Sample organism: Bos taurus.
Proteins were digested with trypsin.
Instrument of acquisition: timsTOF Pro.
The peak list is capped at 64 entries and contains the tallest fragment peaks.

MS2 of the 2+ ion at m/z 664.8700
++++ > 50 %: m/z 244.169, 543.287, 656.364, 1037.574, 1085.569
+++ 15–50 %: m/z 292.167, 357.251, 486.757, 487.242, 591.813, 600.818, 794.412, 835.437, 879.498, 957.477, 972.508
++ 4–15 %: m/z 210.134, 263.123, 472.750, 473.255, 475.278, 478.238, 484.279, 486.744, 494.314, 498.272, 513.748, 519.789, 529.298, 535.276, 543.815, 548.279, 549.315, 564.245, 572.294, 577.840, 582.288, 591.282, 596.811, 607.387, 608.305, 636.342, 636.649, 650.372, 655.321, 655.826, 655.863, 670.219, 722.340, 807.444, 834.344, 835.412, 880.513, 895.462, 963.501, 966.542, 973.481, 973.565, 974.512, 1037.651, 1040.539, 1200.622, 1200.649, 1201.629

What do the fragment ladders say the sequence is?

The neutral mass of the precursor (m/z 664.8700, 2+) is 1327.725 Da.

y ions: C-terminus first, starting mass water plus a proton (19.018):
y2 244.169: +225.151 = tentatively K + P, order unknown
y3 357.251: +113.082 = L/I
y4 494.314: +137.063 = H
y5 607.387: +113.073 = L/I
y 879.498: +272.111 = an unresolved gap
y 966.542: +87.044 = S
y 1037.574: +71.032 = A
y 1200.649: +163.075 = Y
Last y ion to MH+: 128.08 = K

From the N-terminus, the b series, with one proton (1.007) as its origin:
b2 292.167: +291.160 = tentatively K + Y, order unknown
b 608.305: +316.138 = an unresolved gap
b 722.340: +114.035 = N
b 835.437: +113.097 = L/I
b 972.508: +137.071 = H
From the last b ion to the whole peptide (MH+, less water): 338.21 = an unresolved gap

b 608.305 plus y 879.498 differs from the neutral mass plus two protons by 158.06 = tentatively A + S, or G + T, order unknown

These singly charged ions give only part of the sequence: KYAS<158.06>NLHL<225.151>. L is written for L/I.

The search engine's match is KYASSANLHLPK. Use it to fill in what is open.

- SA: calculated 158.069, observed 158.06
- PK: calculated 225.148, observed 225.151
Its calculated mass is 1327.725 Da, and the precursor gives 1327.725.

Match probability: 0.99
Assignments: 244.169 y2 | 292.167 b2 | 357.251 y3 | 478.238 b9-17^2 | 486.744 b9^2 | 494.314 y4 | 543.287 b10^2 | 591.282 b6-17 | 591.813 b11^2 | 600.818 y11^2 | 607.387 y5 | 608.305 b6 | 655.863 parent-18^2 | 656.364 parent-17^2 | 722.340 b7 | 835.437 b8 | 879.498 y8 | 966.542 y9 | 972.508 b9 | 1037.574 y10 | 1085.569 b10 | 1200.649 y11